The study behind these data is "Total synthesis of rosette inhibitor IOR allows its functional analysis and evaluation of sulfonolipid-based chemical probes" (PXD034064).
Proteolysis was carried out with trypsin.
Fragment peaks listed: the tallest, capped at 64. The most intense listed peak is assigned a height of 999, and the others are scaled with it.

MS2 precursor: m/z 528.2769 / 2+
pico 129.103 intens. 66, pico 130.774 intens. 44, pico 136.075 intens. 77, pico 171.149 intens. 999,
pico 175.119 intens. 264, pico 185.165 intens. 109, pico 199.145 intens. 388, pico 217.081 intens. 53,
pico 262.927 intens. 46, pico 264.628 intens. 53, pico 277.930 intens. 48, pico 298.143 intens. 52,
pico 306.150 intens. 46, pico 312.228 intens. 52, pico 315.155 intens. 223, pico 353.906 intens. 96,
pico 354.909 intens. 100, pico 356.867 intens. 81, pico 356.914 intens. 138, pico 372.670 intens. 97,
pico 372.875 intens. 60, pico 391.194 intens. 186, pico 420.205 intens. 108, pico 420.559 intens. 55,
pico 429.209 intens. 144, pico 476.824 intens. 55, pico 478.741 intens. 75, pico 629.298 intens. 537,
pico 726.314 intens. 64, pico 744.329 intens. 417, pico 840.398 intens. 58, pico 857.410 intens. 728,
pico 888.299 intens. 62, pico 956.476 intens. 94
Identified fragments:
- 175.12: y1 +R
- 391.19: y3 +SE
- 264.63: y4^2 +H
- 629.30: y5 +T
- 315.16: y5^2
- 744.33: y6 +D
- 372.67: y6^2
- 857.41: y7 +L
- 429.21: y7^2
- 956.48: y8 +V
- 478.74: y8^2
- 199.15: b2 +VV
- 312.23: b3 +L
- 306.15: y5-H2O^2
- 726.31: y6-H2O
- 840.40: y7-NH3
- 420.21: y7-H2O^2
- 171.15: a2
- 217.08: int. DT
Top hit: VVLDTHSER
Probability correct: 99%
Molecular formula: C44H74N14O16 | Precursor mass error: -1.4 ppm | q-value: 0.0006 | Residues whose order the peaks leave open: S7-E8